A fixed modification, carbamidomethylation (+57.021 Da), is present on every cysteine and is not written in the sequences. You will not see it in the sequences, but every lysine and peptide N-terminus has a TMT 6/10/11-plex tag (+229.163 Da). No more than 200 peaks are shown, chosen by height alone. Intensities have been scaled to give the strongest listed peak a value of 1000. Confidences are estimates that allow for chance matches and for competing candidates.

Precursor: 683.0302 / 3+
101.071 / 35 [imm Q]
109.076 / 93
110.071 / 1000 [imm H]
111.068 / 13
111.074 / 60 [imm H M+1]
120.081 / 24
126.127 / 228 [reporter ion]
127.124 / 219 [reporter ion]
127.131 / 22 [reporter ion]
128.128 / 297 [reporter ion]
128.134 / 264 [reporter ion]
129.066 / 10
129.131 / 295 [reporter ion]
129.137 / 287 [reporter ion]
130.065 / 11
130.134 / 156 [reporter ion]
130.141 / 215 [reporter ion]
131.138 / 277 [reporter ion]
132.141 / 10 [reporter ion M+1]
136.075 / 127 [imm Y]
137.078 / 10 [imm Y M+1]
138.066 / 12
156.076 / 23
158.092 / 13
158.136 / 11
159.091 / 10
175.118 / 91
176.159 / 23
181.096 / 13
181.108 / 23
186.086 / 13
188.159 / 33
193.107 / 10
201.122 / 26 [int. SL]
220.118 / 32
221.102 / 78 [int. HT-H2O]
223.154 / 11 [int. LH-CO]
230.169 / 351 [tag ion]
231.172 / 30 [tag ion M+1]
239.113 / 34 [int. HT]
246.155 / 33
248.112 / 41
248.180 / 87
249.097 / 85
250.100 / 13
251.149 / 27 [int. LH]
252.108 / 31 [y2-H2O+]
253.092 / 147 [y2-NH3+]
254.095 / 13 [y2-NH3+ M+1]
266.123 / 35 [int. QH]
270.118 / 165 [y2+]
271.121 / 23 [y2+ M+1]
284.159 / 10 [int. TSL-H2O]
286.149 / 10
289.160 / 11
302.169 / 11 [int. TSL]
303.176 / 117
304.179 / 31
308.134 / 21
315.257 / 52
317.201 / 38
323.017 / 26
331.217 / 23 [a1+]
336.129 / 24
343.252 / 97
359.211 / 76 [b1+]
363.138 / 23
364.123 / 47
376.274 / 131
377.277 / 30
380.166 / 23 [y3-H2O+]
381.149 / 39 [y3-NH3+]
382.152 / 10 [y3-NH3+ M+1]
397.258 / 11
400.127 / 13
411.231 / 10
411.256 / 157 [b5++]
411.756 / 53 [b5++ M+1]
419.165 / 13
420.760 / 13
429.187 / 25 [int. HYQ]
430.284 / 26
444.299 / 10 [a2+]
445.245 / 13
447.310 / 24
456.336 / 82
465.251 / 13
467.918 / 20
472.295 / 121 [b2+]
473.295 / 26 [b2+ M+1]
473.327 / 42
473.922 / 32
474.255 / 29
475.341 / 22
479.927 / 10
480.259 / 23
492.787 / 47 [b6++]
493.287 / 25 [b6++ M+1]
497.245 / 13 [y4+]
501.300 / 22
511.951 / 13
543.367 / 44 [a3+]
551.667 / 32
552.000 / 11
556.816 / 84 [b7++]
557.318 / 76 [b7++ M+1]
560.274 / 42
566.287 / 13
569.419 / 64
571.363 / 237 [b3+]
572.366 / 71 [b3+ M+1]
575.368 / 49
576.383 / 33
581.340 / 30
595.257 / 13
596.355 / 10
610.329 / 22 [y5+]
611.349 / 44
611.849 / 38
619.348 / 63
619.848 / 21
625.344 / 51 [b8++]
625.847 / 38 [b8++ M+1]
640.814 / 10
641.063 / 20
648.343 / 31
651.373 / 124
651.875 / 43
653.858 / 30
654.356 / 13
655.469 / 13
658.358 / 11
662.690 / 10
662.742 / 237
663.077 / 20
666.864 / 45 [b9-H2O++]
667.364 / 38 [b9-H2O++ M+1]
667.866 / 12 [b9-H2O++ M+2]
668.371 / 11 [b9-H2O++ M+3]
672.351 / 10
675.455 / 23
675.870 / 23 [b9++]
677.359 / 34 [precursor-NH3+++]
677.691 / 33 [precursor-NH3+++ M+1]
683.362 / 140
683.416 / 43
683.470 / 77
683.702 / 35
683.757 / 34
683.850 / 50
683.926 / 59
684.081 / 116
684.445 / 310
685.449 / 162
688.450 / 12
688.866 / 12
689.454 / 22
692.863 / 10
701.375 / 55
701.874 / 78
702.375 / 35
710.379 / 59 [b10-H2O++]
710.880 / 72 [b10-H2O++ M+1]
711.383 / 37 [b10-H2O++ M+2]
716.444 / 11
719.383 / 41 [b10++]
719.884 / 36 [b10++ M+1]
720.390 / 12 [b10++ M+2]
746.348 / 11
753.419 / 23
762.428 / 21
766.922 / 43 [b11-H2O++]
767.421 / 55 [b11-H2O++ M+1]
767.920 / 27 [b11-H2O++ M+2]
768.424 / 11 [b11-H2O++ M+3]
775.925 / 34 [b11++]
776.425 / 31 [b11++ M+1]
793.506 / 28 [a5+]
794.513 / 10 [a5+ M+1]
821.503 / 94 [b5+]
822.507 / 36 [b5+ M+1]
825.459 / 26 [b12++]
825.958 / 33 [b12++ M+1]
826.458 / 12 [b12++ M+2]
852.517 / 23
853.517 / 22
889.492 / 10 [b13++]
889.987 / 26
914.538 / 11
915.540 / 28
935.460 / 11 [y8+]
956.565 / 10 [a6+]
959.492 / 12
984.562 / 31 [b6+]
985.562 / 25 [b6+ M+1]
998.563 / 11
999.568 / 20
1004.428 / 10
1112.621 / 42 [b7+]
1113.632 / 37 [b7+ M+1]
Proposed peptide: ELVLHYQHTSLVQHN, almost certain
Modified residues: only the fixed ones | Elemental formula: C89[13C]4H144N25[15N]O26 | Theoretical neutral mass: 2046.0850 Da | Precursor mass error: -7.9 ppm | Matched intensity: 61% | Cleavages seen: 12 of 14 | Source protein: Phosphatidylinositol 3-kinase regulatory subunit alpha (Pik3r1, P26450) | Protein positions: 693-707 | Organism: Mus musculus

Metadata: In terms of species, the sample is from Mus musculus. Conditions of this sample: material: CD4+ T cell blasts; extract: streptavidin affinity purification; mixed: p110δ-AviTag vs control pull-down, unstimulated vs TCR-stimulated. Digestion protease: trypsin. Acquisition: HCD on Q Exactive Plus.